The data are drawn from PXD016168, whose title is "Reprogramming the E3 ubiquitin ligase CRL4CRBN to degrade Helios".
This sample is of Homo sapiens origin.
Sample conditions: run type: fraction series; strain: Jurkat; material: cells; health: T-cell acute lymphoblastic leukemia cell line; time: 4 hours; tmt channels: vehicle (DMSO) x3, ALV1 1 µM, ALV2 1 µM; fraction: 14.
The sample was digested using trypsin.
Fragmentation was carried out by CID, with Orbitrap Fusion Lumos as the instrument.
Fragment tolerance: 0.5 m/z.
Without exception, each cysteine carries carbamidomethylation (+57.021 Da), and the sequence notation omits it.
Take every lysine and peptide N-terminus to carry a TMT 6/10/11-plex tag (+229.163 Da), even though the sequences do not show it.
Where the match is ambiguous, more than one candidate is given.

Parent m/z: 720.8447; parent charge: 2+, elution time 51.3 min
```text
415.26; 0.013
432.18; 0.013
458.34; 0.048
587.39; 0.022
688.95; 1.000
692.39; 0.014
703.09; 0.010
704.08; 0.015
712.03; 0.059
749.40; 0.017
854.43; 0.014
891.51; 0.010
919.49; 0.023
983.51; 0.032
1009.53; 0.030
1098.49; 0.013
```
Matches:
  IDEQM(+15.99)FPCR	0.90
Elemental formula: C58[13C]4H98N15[15N]O19S2; Theoretical neutral mass: 1439.6740 Da; Matched intensity: 15%; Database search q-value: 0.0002; Neutral mass: 1439.675 Da; Order not fixed by the main ion series: I1-D2, Q4-F6, P7-R9
Annotated peaks: 415.26 y3-17 | 458.34 b2 | 587.39 b3 | 712.03 precursor-18^2 | 983.51 y7 | 1009.53 b6